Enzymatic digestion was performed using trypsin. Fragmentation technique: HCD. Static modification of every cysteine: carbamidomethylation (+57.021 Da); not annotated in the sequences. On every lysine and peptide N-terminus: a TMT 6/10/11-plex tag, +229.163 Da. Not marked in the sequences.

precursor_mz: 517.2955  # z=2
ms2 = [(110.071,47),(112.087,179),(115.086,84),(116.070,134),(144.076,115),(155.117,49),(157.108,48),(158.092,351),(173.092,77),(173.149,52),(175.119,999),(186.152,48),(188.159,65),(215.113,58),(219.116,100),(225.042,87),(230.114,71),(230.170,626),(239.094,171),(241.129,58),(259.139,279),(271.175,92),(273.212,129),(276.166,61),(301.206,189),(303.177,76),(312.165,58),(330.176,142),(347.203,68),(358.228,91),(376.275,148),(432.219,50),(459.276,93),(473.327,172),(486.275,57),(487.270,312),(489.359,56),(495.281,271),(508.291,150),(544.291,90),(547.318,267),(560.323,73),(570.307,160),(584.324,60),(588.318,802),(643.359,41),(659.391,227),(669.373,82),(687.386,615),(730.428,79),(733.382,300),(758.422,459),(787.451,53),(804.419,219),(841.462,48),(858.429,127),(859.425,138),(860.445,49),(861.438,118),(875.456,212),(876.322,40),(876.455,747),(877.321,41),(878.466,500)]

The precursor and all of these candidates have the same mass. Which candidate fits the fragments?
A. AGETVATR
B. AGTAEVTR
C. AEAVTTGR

A = AGETVATR. A count of matched b and y ions gives 11 for A, 7 for B and 3 for C.

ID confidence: secure, 99%
Peaks accounted for:
175.119	y1
588.318	b4
230.170	whole tag
687.386	b5
758.422	b6
158.092	y1-NH3
487.270	b3
733.382	y7
259.139	y2-NH3
547.318	y5
659.391	a5
301.206	b1
112.087	imm(R-NH3)
570.307	b4-H2O
508.291	precursor-H2O 2+
330.176	y3-NH3
273.212	a1
459.276	a3
358.228	b2
669.373	b5-H2O
730.428	a6
173.092	int(AT)
560.323	a4
347.203	y3
276.166	y2
157.108	y1-H2O
841.462	b7-H2O